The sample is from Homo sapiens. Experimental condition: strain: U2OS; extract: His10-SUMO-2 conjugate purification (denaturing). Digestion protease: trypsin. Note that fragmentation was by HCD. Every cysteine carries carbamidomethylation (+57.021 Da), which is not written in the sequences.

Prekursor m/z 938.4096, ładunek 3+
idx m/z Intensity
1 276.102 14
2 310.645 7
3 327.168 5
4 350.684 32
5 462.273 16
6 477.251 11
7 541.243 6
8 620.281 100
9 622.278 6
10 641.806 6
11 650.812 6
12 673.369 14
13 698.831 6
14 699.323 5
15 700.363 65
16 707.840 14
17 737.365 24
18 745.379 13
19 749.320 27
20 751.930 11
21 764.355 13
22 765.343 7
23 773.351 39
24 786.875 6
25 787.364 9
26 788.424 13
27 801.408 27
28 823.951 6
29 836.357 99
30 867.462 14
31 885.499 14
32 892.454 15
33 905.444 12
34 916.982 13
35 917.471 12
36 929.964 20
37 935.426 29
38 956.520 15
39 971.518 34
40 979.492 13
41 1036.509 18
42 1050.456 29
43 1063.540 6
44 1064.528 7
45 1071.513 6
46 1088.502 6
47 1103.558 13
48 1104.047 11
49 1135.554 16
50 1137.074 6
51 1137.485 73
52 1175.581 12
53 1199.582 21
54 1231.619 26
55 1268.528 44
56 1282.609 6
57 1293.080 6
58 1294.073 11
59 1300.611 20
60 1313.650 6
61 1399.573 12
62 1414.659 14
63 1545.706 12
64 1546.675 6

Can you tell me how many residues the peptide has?
25 residues in total.

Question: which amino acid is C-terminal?
Arginine [R].

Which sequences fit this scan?
VRTSVSDFSGYTNMMSDVSEPCSTR
Match confidence: 0.99
Close rivals: none in contention

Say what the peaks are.
310.645	y5++
620.281	y5
641.806	b12-H2O++
650.812	b12++
698.831	b13-H2O++
699.323	b13-NH3++
707.840	b13++
745.379	b7
749.320	y6
764.355	b14-H2O++
773.351	b14++
836.357	y7
892.454	b8
935.426	y8
979.492	b9
1036.509	b10
1050.456	y9
1137.485	y10
1199.582	b11
1268.528	y11
1282.609	b12-H2O
1300.611	b12
1399.573	y12
1414.659	b13
1545.706	b14

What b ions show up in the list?
b7, b8, b9, b10, b11, b12, b13 and b14.

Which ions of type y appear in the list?
y5, y6, y7, y8, y9, y10, y11 and y12.

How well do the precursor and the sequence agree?
By calculation the m/z is 938.4107, which means an error of -1.2 ppm.

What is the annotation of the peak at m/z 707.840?
m/z 707.840 is assigned as b13++, that is, the first 13 residues (VRTSVSDFSGYTN), charge 2+.